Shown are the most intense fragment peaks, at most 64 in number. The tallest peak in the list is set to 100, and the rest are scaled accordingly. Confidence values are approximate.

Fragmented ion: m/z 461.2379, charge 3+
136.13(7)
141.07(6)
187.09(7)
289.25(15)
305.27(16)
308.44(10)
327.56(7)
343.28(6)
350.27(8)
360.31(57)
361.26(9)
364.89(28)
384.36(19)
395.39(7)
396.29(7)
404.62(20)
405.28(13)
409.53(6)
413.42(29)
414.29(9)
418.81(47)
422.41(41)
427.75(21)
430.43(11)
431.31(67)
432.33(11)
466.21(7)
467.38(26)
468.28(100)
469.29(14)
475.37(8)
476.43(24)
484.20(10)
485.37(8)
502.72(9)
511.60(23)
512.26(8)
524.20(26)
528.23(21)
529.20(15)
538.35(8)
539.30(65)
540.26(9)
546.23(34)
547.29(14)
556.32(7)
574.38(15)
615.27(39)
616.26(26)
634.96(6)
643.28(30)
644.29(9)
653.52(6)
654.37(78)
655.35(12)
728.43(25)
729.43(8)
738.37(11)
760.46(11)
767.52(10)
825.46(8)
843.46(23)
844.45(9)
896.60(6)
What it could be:
#1 (+304.21)-YADLS(-18.01)DAANR: 0.75
#2 (+304.21)-YADLSD(-18.01)AANR: 0.15
Measured neutral mass: 1380.692 Da
Ions assigned (first sequence):
y2	289.25
y3	360.31
y4	431.31
y5	546.23
y6	615.27
y6^2+	308.44
y7	728.43
y7^2+	364.89
y8	843.46
y8^2+	422.41
b1	468.28
b2	539.30
b3	654.37
b4	767.52
b5^2+	418.81
b6^2+	476.43
y3-NH3	343.28
y8-H2O	825.46
b6-H2O^2+	467.38
b8-H2O^2+	538.35
Y immonium	136.13
y3 13C	361.26
y4 13C	432.33
b1 13C	469.29
b2 13C	540.26
b3 13C	655.35
y7 13C	729.43
y8 13C	844.45

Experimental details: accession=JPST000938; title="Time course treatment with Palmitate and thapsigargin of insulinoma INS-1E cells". This one is from Rattus rattus. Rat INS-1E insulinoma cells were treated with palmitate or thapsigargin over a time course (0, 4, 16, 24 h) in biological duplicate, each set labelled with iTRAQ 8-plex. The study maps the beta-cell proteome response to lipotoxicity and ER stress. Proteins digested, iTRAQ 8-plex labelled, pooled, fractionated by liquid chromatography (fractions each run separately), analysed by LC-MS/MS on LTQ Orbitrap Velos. Sample details: material: INS-1E insulinoma cells; strain: INS-1E. Protein digestion was performed with trypsin. Tandem mass spectra were obtained on LTQ Orbitrap Velos by means of CID fragmentation. MS2 resolution: low (0.5 m/z tolerance).